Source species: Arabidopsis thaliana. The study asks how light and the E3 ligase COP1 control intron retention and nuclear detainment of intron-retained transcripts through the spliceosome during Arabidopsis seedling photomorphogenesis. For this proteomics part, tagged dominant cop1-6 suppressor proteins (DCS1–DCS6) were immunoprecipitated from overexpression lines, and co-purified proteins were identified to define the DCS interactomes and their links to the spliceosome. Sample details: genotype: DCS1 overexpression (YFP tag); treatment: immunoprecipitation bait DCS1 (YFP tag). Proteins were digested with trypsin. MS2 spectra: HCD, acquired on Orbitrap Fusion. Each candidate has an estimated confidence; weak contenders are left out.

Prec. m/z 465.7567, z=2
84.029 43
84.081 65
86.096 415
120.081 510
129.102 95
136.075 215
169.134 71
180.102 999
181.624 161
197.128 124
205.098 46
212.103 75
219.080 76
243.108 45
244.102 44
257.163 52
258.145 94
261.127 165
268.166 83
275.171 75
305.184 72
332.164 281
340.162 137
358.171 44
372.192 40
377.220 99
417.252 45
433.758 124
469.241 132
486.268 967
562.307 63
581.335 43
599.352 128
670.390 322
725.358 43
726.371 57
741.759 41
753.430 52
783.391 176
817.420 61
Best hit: LM[Oxidation]ALPNQK (0.99)
PTMs: oxidation on M2
Monoisotopic mass: 929.5004 Da
Precursor mass error: -1.7 ppm
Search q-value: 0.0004
Observed mass: 929.499 Da
Order not shown by the fragments: P5-N6, Q7-K8
Identified fragments: 84.081 is imm. K-NH3, 86.096 is imm. L/I, 129.102 is y1-H2O, 197.128 is b2-CH4SO, 212.103 is int(PN), 219.080 is int(M[Oxidation]A), 243.108 is int(NQ), 257.163 is y2-H2O, 258.145 is y2-NH3, 261.127 is b2, 268.166 is b3-CH4SO, 275.171 is y2, 332.164 is b3, 340.162 is int(PNQ), 372.192 is y3-NH3, 433.758 is precursor-CH4SO^2, 469.241 is y4-NH3, 486.268 is y4, 599.352 is y5, 670.390 is y6, 753.430 is y7-CH4SO, 817.420 is y7